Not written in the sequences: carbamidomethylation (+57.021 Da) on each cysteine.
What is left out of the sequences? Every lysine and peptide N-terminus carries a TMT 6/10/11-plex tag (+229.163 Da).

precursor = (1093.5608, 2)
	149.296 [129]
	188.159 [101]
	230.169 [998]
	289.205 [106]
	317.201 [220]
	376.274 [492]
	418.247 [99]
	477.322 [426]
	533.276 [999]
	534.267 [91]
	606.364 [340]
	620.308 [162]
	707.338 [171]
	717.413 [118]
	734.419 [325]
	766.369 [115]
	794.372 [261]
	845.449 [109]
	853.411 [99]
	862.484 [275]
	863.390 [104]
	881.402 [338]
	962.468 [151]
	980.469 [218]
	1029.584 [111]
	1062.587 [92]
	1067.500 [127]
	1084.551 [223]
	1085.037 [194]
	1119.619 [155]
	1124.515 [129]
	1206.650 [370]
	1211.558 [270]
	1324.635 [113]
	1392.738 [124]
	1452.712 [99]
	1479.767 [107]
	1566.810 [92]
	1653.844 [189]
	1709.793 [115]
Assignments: tag ion at 230.169 | a1 at 289.205 | b1 at 317.201 | y1 at 376.274 | b2 at 418.247 | y2 at 477.322 | b3 at 533.276 | y3 at 606.364 | b4 at 620.308 | b5 at 707.338 | y4 at 734.419 | b6 at 794.372 | y5-NH3 at 845.449 | a7 at 853.411 | y5 at 862.484 | b7-H2O at 863.390 | b7 at 881.402 | b8-H2O at 962.468 | b8 at 980.469 | y7 at 1062.587 | b9 at 1067.500 | p-H2O++ at 1084.551 | p-NH3++ at 1085.037 | y8 at 1119.619 | b10 at 1124.515 | y9 at 1206.650 | b11 at 1211.558 | b12 at 1324.635 | y11 at 1392.738 | b13 at 1452.712 | y12 at 1479.767 | y13 at 1566.810 | y14 at 1653.844 | b15 at 1709.793
Rank 1: STDSSSSVSGSLQQETK - 0.99
Molecular formula: C83[13C]8H154N22[15N]2O37 | Theoretical neutral mass: 2185.1116 Da | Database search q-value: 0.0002 | Taxon: Mus musculus | Neutral mass: 2185.107 Da | Order not shown by the fragments: none

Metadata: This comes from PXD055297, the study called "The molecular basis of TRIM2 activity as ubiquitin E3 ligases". Species in the dataset: Homo sapiens and Mus musculus. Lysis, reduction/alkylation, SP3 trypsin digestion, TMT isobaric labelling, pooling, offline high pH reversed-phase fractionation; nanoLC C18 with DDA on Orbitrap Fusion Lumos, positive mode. Sample conditions: method: TMT isobaric labelling, high pH reversed-phase fractionation, nanoLC-MS/MS DDA; fraction: fraction 7. The peptides result from digestion with trypsin. The fragmentation method was HCD.